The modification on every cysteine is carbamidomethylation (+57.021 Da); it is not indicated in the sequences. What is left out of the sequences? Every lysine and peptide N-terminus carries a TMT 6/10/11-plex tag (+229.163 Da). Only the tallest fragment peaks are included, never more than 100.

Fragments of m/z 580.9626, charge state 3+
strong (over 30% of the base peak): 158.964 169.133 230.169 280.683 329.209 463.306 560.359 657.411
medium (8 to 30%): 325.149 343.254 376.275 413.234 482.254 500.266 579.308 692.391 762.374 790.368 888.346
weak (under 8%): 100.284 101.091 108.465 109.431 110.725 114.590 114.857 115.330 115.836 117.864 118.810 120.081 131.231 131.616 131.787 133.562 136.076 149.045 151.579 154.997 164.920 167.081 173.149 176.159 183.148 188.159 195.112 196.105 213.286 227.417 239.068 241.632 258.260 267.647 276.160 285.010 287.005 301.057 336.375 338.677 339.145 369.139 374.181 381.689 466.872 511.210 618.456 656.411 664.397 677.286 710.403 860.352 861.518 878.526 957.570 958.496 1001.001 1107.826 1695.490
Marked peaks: 195.112 internal PP; 230.169 intact tag; 280.683 y3^2+; 329.209 y4^2+; 376.275 y1; 413.234 b2-H3PO4; 463.306 y2; 511.210 b2; 560.359 y3; 657.411 y4; 677.286 b4-H3PO4; 790.368 b5-H3PO4; 860.352 a5; 888.346 b5
Match: S(ph)NS(ph)PLPVPPSK
Estimated confidence: 0.99
Lower-ranked matches: none close
Backbone bonds with an ion: 6 of 10
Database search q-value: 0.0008
Protein match: Serine/arginine-rich splicing factor 6 (SRSF6, Q13247)
Position in protein: 301-311
Protein's organism: Homo sapiens
Order not shown by the fragments: S1-N2, S3-L5, P6-V7

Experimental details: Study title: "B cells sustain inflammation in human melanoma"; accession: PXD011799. The specimen is from Homo sapiens. The sample: material: EBV-immortalized B cells (peripheral blood and tumor-associated); extract: TiO2 phosphopeptide enrichment; fraction: 9. The sample was digested using trypsin. Acquisition: HCD on Orbitrap Fusion Lumos.